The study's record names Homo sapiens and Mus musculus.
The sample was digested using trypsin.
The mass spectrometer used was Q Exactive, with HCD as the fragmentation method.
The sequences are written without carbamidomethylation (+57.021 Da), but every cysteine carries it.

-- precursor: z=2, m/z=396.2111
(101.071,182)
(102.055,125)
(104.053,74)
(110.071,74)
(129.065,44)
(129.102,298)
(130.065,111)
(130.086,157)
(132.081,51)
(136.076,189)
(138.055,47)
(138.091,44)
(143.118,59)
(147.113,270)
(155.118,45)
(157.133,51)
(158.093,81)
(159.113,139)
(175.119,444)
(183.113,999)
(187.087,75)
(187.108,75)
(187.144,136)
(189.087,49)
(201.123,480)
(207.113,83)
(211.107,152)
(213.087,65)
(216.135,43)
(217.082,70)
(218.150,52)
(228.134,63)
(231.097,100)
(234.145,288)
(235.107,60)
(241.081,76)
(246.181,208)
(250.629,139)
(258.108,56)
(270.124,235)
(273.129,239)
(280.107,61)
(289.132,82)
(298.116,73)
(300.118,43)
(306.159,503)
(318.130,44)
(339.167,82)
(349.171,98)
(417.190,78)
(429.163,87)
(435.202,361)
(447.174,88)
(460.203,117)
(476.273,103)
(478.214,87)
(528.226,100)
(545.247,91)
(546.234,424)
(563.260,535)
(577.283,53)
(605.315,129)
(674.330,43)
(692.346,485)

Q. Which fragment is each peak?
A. 147.113 (y1); 246.181 (y2); 476.273 (y4); 605.315 (y5); 692.346 (y6); 187.108 (b2); 129.102 (y1-H2O); 130.086 (y1-NH3); 674.330 (y6-H2O); 528.226 (b5-H2O); 159.113 (a2); 300.118 (internal SET-H2O); 318.130 (internal SET); 447.174 (internal SETE); 102.055 (immonium E)

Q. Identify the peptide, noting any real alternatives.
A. VSETEVK
Probability: 99%